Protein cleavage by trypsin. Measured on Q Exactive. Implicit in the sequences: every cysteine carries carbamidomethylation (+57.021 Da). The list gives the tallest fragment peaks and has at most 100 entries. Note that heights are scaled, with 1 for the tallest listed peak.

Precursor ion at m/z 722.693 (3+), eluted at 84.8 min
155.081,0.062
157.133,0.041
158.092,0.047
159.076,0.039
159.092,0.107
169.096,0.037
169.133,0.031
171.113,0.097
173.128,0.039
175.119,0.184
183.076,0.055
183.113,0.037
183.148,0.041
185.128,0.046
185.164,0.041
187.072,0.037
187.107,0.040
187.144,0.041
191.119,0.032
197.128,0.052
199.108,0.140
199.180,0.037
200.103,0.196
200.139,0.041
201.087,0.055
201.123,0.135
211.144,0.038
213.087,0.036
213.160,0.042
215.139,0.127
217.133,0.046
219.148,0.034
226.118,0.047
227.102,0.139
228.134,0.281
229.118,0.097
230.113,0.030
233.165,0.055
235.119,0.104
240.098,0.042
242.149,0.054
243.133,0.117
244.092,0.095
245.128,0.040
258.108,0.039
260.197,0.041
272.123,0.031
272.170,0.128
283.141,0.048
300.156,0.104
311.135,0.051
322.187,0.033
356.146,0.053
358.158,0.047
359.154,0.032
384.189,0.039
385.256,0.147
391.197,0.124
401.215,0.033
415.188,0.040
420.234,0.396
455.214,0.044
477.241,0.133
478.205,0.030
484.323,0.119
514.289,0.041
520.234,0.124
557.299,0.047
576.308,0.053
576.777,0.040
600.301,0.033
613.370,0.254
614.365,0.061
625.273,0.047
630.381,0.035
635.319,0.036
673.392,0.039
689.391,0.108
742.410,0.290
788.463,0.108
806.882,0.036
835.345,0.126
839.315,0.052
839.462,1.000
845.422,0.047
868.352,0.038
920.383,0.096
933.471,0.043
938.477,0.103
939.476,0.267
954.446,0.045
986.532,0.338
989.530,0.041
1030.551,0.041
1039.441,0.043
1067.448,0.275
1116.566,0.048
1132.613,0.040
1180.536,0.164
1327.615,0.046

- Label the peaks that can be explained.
  175.12: y1; 272.17: y2; 385.26: y3; 484.32: y4; 613.37: y5; 742.41: y6; 839.46: y7; 420.23: y7 2+; 986.53: y8; 200.10: b2; 920.38: b8; 1067.45: b9; 1180.54: b10; 1327.62: b11; 158.09: y1-NH3; 183.08: b2-NH3; 183.15: internal LP-CO; 185.16: internal VL-CO; 199.11: internal PE-CO; 201.12: internal EV-CO; 211.14: internal LP; 213.16: internal VL; 217.13: internal FP-CO; 226.12: internal QP; 227.10: internal PE; 229.12: internal EV; 235.12: internal PH; 244.09: internal QD; 245.13: internal FP; 356.15: internal PEE; 358.16: internal EEV; 455.21: internal PEEV; 478.21: internal DQPH; 625.27: internal PHENF

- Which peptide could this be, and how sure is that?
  {"AQDQPHENFIFPEEVLPR": "almost certain"}

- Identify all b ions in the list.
  b2, b8, b9, b10 and b11.

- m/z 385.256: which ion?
  The peak at m/z 385.256 is assigned to y3, which represents the last 3 residues (LPR), charge 1+.